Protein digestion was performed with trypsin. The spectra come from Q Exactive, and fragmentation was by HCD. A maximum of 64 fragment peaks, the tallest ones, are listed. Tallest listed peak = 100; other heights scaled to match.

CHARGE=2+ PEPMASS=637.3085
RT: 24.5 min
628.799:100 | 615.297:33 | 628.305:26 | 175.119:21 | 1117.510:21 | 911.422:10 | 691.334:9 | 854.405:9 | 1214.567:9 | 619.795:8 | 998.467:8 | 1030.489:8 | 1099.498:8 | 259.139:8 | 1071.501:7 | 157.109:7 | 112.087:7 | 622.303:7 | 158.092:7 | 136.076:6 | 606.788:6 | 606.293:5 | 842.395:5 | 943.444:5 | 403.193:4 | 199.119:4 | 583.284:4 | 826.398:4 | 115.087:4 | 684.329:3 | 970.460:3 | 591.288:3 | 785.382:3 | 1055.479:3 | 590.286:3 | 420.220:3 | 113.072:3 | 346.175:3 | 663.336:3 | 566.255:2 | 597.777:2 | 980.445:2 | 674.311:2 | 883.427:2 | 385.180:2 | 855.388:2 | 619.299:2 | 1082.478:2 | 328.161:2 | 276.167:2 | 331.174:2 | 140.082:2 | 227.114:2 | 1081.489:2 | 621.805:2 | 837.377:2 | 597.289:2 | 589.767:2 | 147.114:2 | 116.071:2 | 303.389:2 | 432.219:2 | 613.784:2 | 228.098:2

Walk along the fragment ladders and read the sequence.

Converting the precursor at m/z 637.3085 (2+) to neutral mass gives 1272.602 Da.

y series from the C-terminal end, starting value H2O + H+ (19.018):
y1 175.119: +156.101 = R
y2 276.167: +101.048 = T
y4 420.220: +144.053 = possibly G + S
y5 583.284: +163.064 = Y
y6 684.329: +101.045 = T
y7 785.382: +101.053 = T
y8 842.395: +57.013 = G
y9 943.444: +101.049 = T
y10 1030.489: +87.045 = S
y11 1117.510: +87.021 = S
Last y -> MH+ (whole peptide): 156.10 = R

b series, N-terminal end first, starting from the mass of a proton (1.007):
b 331.174: +330.167 = a gap that this step does not resolve
b 432.219: +101.045 = T
b 590.286: +158.067 = possibly A + S, or G + T
b 691.334: +101.048 = T
b 854.405: +163.071 = Y
b 911.422: +57.017 = G
b 998.467: +87.045 = S
b 1099.498: +101.031 = T
End of the b ladder to MH+ - H2O: 156.10 = R

Match: RSSTGTTYGSTR, calculated mass 1272.606 Da.

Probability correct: 99%
Labelled peaks: [(112.087, "imm(R-NH3)"), (136.076, "imm(Y)"), (157.109, "y1-H2O"), (158.092, "y1-NH3"), (175.119, "y1"), (227.114, "b2-NH3"), (259.139, "y2-NH3"), (276.167, "y2"), (331.174, "b3"), (346.175, "b7(2+)"), (403.193, "y4-NH3"), (420.220, "y4"), (432.219, "b4"), (566.255, "y5-NH3"), (583.284, "y5"), (590.286, "b6"), (628.305, "precursor-H2O(2+)"), (628.799, "precursor-NH3(2+)"), (674.311, "b7-NH3"), (684.329, "y6"), (691.334, "b7"), (785.382, "y7"), (837.377, "b8-NH3"), (842.395, "y8"), (854.405, "b8"), (883.427, "a9"), (911.422, "b9"), (943.444, "y9"), (970.460, "a10"), (980.445, "b10-H2O"), (998.467, "b10"), (1030.489, "y10"), (1071.501, "a11"), (1081.489, "b11-H2O"), (1082.478, "b11-NH3"), (1099.498, "b11"), (1117.510, "y11")]